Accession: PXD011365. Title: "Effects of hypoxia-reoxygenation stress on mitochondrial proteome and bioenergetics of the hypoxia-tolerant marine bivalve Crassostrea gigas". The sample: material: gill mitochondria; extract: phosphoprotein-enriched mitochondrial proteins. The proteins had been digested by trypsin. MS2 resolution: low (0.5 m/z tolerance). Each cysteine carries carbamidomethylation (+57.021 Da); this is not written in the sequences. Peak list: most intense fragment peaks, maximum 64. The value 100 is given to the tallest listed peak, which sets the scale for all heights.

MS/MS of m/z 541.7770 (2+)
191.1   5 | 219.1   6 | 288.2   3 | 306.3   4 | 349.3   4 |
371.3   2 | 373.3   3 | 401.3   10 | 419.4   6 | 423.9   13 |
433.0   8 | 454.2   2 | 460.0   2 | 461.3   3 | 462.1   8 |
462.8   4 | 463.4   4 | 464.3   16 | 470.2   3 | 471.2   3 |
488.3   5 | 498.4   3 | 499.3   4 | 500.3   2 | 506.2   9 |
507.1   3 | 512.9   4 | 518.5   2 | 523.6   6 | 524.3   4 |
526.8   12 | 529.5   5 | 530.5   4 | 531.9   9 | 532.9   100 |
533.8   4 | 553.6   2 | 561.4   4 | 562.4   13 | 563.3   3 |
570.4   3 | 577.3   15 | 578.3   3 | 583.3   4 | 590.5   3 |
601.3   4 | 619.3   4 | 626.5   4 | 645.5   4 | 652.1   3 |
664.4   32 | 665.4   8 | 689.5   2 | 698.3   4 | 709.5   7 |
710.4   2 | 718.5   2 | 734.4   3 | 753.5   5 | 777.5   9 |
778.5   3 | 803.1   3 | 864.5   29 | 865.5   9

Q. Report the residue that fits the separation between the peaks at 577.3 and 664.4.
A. Gap 87.1: serine (S), residue mass 87.0.

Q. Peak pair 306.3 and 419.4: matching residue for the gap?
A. A gap of 113.1 fits leucine or isoleucine (L/I), residue mass 113.1.

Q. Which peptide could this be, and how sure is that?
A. AFSLSIDSSR
Est. probability: 0.99

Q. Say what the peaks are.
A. 349.3 y3+, 464.3 y4+, 577.3 y5+, 664.4 y6+, 777.5 y7+, 864.5 y8+, 219.1 b2+, 306.3 b3+, 419.4 b4+, 506.2 b5+, 619.3 b6+, 734.4 b7+, 423.9 y8-H2O++, 288.2 b3-H2O+, 401.3 b4-H2O+, 488.3 b5-H2O+, 601.3 b6-H2O+, 191.1 a2+, 532.9 parent-H2O++, 507.1 b5+ iso1, 578.3 y5+ iso1, 665.4 y6+ iso1, 778.5 y7+ iso1, 865.5 y8+ iso1

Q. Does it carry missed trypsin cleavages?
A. There are none.

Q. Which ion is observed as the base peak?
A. m/z 532.9 is parent-H2O++: the whole peptide after loss of water.

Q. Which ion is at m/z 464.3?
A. The ion at m/z 464.3 is y4+, corresponding to the last 4 residues (DSSR), charge 1+.